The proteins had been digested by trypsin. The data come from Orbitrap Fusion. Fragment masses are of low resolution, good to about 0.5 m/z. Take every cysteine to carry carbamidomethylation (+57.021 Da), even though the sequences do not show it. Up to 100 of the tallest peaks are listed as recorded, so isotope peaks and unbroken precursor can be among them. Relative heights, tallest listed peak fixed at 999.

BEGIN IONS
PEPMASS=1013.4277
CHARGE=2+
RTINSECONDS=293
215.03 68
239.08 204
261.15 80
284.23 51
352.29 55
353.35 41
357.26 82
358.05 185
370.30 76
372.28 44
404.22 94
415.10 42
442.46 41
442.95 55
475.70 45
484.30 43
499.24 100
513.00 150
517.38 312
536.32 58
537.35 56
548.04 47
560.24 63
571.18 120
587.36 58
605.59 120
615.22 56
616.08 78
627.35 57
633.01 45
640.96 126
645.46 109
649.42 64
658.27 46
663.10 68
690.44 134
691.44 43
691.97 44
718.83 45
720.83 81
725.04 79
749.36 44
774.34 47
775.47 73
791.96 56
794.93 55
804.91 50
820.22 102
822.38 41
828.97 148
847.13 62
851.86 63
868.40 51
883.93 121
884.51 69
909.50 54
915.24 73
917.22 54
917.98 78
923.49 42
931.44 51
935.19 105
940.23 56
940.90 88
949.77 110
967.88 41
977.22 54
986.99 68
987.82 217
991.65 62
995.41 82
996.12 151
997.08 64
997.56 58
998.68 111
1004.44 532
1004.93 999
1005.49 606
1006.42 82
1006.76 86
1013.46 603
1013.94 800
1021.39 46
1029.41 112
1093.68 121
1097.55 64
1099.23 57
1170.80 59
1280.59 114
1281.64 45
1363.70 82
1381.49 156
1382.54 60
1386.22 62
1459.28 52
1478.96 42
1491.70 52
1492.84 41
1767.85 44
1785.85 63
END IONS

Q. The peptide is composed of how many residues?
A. 18 residues in total.

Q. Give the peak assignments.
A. y5 517.38, y10 1006.76, y12 1280.59, y12²⁺ 640.96, y15²⁺ 828.97, b3 370.30, y5-H2O 499.24, y16-NH3 1767.85, y16-H2O²⁺ 883.93, b3-H2O 352.29, b13-H2O 1491.70, y6 or b5 645.46, y17²⁺ or y9 949.77, y13-H2O or b12-H2O 1363.70, b12 or y13 1381.49, prec-H2O²⁺ 1004.44, y12 iso1 1281.64, b13-H2O iso1 1492.84

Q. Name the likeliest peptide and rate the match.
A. QIQCDTCNGSGCKPGTDK
How sure: 99%

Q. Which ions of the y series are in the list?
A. y5, y10, y12 and y15.

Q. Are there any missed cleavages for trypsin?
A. No missed cleavages.

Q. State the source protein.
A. Chaperone protein DnaJ (Nmar_0097, A9A136), residues 151 to 168.